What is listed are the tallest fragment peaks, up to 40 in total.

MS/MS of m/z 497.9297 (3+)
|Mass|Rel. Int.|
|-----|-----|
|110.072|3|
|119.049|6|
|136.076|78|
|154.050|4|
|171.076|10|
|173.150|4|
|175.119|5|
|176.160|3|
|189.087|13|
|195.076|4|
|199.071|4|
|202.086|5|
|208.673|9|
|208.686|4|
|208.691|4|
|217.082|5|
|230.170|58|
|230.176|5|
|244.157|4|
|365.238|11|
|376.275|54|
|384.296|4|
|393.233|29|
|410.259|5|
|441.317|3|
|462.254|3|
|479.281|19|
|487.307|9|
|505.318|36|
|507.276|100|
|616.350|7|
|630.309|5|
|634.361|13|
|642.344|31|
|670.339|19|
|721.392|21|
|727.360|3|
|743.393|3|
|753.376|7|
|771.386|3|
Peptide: [TMT6plex]-YNYTSEEK[TMT6plex] (99%)
Modified residues: a TMT 6/10/11-plex tag on the N-terminus and a TMT 6/10/11-plex tag on K8 | Monoisotopic mass: 1490.7659 Da | Precursor error: +0.9 ppm
Ion assignments: imm(Y) = 136.076, TS-H2O internal = 171.076, TS internal = 189.087, SE-H2O internal = 199.071, SE internal = 217.082, whole tag = 230.170, y_2-H2O^2+ = 244.157, a_1 = 365.238, y_1 = 376.275, b_1 = 393.233, a_2 = 479.281, y_2-H2O = 487.307, y_2 = 505.318, b_2 = 507.276, y_3-H2O = 616.350, y_3 = 634.361, a_3 = 642.344, b_3 = 670.339, y_4 = 721.392, a_4 = 743.393, b_4-H2O = 753.376, b_4 = 771.386

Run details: In terms of species, the sample is from Homo sapiens. Recorded for this sample: run type: fraction series; material: cells; fraction: 2. Cleavage enzyme: trypsin. Measured on Q Exactive HF (HCD).